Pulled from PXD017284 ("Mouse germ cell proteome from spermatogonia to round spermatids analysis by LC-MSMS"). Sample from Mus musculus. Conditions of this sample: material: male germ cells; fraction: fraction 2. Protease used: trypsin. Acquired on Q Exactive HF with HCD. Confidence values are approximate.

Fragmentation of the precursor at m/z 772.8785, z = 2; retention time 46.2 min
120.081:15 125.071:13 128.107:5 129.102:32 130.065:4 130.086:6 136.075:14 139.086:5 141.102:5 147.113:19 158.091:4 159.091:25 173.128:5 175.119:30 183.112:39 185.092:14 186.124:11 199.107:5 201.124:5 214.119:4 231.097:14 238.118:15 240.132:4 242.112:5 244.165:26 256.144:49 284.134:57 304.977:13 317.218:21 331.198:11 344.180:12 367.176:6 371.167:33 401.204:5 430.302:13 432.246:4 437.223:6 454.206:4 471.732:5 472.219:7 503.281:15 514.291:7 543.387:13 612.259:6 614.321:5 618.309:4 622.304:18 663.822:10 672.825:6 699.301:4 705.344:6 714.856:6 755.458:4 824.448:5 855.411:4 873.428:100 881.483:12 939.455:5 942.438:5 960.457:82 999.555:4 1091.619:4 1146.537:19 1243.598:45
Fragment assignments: y(1) 147.113, y(2) 244.165, y(3) 331.198, y(4) 432.246, y(5) 503.281, y(6) 618.309, y(7) 705.344, y(9) 873.428, y(9)++ 437.223, y(10) 960.457, y(11) 1146.537, y(12) 1243.598, y(12)++ 622.304, y(13)++ 672.825, b(2) 201.124, y(1)-H2O 129.102, y(1)-NH3 130.086, y(9)-H2O 855.411, y(10)-H2O 942.438, y(10)-H2O++ 471.732, y(10)-NH3++ 472.219, y(13)-H2O++ 663.822, b(2)-H2O 183.112, a(2) 173.128, internal SP 185.092, internal TP 199.107, immonium W 159.091
Sequences that fit:
* VTTPWSPASDATSPK - 99%
Mods: none
Formula: C68H105N17O24
Calculated monoisotopic mass: 1543.7518 Da
Explained intensity: 55%
Cleavages seen: 12 of 14
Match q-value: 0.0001
Protein: Mitochondrial nucleoid-associated protein 1 (Mtnap1, Q6PIX9)
Position in protein: 133-147
Measured neutral mass: 1543.742 Da
Order not shown by the fragments: V1-T2, P7-A8